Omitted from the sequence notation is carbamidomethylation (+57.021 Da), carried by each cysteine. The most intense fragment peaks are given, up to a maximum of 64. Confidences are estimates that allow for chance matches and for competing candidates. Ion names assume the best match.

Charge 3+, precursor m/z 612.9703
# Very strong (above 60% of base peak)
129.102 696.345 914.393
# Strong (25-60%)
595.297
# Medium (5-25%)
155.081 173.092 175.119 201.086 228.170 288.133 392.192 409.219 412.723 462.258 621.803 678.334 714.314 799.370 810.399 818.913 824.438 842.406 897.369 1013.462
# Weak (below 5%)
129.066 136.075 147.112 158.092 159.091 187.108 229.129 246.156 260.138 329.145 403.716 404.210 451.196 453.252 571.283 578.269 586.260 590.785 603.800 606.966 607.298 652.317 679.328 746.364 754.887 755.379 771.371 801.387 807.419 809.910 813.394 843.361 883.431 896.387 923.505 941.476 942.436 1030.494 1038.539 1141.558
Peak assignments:
  175.119 y1 +R
  246.156 y2 +A
  409.219 y3 +Y
  595.297 y4 +W
  696.345 y5 +T
  824.438 y6 +K
  412.723 y6++
  923.505 y7 +V
  462.258 y7++
  1038.539 y8 +D
  754.887 y12++
  818.913 y13++ +Q
  883.431 y14++ +E
  201.086 b2 +AE
  329.145 b3 +Q
  799.370 b7
  914.393 b8 +D
  1013.462 b9 +V
  1141.558 b10 +K
  571.283 b10++
  621.803 b11++ +T
  158.092 y1-NH3
  229.129 y2-NH3
  392.192 y3-NH3
  578.269 y4-NH3
  678.334 y5-H2O
  807.419 y6-NH3
  403.716 y6-H2O++
  404.210 y6-NH3++
  453.252 y7-H2O++
  603.800 y10-H2O++
  746.364 y12-NH3++
  809.910 y13-H2O++
  810.399 y13-NH3++
  652.317 b6-H2O
  896.387 b8-H2O
  897.369 b8-NH3
  173.092 a2
  771.371 a7
  606.966 prec-H2O+++
  607.298 prec-NH3+++
  228.170 internal VK
  260.138 internal TW-CO
  288.133 internal TW
  451.196 internal TWY
  136.075 imm Y
  159.091 imm W
Best hit: AEQQRGEDVKTWYAR (99%)
Modifications: none; Chemical formula: C79H121N25O26; Calculated monoisotopic mass: 1835.8915 Da; Error: -1.3 ppm; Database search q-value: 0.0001; Protein match: Uncharacterized protein (110675609, A0A6I8U0E2); Location: 114-128; Protein's organism: Aedes aegypti; Order not shown by the fragments: Q4-E7

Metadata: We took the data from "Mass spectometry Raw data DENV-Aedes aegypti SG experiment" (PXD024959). Organisms in this study: Aedes aegypti and Dengue virus. Digestion was done with trypsin.